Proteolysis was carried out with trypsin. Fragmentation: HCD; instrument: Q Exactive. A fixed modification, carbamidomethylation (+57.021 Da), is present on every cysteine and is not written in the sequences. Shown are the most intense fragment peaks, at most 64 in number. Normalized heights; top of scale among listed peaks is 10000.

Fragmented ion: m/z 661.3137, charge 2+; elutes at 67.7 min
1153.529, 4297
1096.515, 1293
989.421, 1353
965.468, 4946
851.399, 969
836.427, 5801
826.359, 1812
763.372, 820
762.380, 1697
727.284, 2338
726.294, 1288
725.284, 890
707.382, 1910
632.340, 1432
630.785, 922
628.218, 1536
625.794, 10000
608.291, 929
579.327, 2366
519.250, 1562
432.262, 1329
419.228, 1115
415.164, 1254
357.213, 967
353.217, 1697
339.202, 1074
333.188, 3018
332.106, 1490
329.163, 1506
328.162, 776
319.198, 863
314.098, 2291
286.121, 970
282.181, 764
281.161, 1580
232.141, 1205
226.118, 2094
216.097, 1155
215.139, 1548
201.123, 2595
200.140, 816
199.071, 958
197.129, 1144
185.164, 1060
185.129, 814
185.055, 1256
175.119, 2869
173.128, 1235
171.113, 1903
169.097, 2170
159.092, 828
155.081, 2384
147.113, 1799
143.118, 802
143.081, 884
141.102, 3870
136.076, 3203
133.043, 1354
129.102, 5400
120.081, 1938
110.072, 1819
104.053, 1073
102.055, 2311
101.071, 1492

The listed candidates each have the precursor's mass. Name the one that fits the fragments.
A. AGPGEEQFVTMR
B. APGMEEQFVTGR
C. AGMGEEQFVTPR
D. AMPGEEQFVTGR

Pick B, APGMEEQFVTGR.

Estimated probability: 99%
Peaks accounted for: y11(2+) = 625.794, y7 = 836.427, y8 = 965.468, y10 = 1153.529, a2 = 141.102, y3 = 333.188, y1 = 175.119, int. VT = 201.123, int. PG = 155.081, y5 = 579.327, Imm-E = 102.055, b2 = 169.097, b3 = 226.118, Imm-F = 120.081, y6 = 707.382, Imm-Q = 101.071, y9 = 1096.515, int. PGME = 415.164, int. VT-28 = 173.128, y2 = 232.141, Imm-M = 104.053, int. PGM = 286.121